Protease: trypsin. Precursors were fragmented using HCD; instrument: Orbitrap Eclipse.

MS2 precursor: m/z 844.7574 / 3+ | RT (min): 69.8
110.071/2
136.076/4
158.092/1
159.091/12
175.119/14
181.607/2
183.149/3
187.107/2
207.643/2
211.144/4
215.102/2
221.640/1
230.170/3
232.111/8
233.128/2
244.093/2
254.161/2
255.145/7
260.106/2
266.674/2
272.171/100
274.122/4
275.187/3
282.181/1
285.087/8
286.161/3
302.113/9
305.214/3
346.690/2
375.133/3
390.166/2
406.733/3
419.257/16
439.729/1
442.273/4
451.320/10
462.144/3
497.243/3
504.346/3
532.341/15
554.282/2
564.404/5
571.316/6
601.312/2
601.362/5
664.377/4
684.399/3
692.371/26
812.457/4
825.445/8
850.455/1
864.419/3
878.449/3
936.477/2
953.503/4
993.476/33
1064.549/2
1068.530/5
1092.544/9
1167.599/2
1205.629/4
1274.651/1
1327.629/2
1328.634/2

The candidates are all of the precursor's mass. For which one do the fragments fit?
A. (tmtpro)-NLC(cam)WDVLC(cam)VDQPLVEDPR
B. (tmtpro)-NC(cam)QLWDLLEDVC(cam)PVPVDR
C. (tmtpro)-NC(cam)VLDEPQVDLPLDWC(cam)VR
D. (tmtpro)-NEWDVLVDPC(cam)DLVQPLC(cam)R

A - (tmtpro)-NLC(cam)WDVLC(cam)VDQPLVEDPR.

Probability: 0.99
Peak identities: 272.171 = y2; 993.476 = b5; 692.371 = b3; 419.257 = b1; 532.341 = b2; 175.119 = y1; 159.091 = immonium W; 1092.544 = b6; 302.113 = internal WD; 825.445 = y7; 232.111 = internal C(cam)V-CO; 255.145 = y2-NH3; 1068.530 = y9; 664.377 = a3; 274.122 = internal LC(cam); 211.144 = internal PL; 1205.629 = b7; 953.503 = y8; 462.144 = internal C(cam)WD; 183.149 = internal PL-CO; 504.346 = a2; 305.214 = tag ion; 878.449 = b4; 375.133 = internal C(cam)VD; 260.106 = internal C(cam)V; 554.282 = internal PLVED; 1064.549 = a6; 244.093 = internal DQ; 936.477 = y8-NH3; 254.161 = y2-H2O; 1328.634 = y11 M+1; 187.107 = internal DV-CO; 1327.629 = y11; 1167.599 = y10; 215.102 = internal DV; 158.092 = y1-NH3; 850.455 = a4